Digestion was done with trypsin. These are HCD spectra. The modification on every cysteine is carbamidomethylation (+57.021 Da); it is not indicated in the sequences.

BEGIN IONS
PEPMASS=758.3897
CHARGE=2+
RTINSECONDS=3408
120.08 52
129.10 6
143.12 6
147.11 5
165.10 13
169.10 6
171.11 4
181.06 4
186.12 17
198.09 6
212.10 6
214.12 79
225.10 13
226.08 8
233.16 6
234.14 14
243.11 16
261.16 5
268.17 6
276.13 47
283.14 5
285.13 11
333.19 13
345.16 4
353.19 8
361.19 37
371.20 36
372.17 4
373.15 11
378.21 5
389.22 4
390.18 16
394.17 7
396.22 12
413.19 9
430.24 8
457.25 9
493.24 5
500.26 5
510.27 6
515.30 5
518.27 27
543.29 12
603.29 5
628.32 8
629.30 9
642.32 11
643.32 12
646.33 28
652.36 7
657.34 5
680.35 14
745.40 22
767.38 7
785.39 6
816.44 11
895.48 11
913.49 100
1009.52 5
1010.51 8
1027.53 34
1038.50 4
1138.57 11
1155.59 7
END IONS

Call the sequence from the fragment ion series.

A neutral mass of 1514.765 Da follows from the precursor at m/z 758.3897 with charge 2+.

The y series goes from the C-terminus, and its starting value is water plus a proton (19.018):
y1 147.11: +128.09 = K
y2 234.14: +87.03 = S
y3 371.20: +137.06 = H
y4 518.27: +147.07 = F
y5 646.33: +128.06 = Q
y6 745.40: +99.07 = V
y7 816.44: +71.04 = A
y8 913.49: +97.05 = P
y9 1027.53: +114.04 = N
y10 1155.59: +128.06 = Q
Delta (MH+ - last y): 360.18 = a gap, not read here

Starting from a proton (1.007), the b series reads from the N-terminus:
b2 214.12: +213.11 = a gap, perhaps G + R, or N + V
b3 361.19: +147.07 = F
b5 603.29: +242.10 = a gap, perhaps N + Q

Reading, N- to C-terminus: <gap 213.11>FQNPAVQFHSK (unresolved stretches are given as masses).

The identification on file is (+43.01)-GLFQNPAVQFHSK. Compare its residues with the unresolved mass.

(+43.01)-GL accounts for the 213.11 gap (calc. 213.111).
Its calculated mass is 1514.763 Da, and the precursor gives 1514.765.

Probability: 99%
Peaks accounted for: 147.11: y_1 | 234.14: y_2 | 371.20: y_3 | 518.27: y_4 | 646.33: y_5 | 745.40: y_6 | 816.44: y_7 | 913.49: y_8 | 457.25: y_8(2+) | 1027.53: y_9 | 1155.59: y_10 | 214.12: b_2 | 361.19: b_3 | 603.29: b_5 | 129.10: y_1-18 | 353.19: y_3-18 | 500.26: y_4-18 | 628.32: y_5-18 | 629.30: y_5-17 | 895.48: y_8-18 | 1009.52: y_9-18 | 1010.51: y_9-17 | 1138.57: y_10-17 | 643.32: y_11-17(2+) | 186.12: a_2 | 333.19: a_3 | 143.12: internal-AV-28 | 169.10: internal-PA | 171.11: internal-AV | 212.10: internal-NP | 225.10: internal-HS | 233.16: internal-LF-28 | 243.11: internal-QN | 261.16: internal-LF | 268.17: internal-PAV | 276.13: internal-FQ | 283.14: internal-NPA | 285.13: internal-FH | 372.17: internal-FHS | 389.22: internal-LFQ | 390.18: internal-FQN | 396.22: internal-PAVQ | 413.19: internal-QFH | 543.29: internal-PAVQF | 680.35: internal-PAVQFH | 120.08: imm F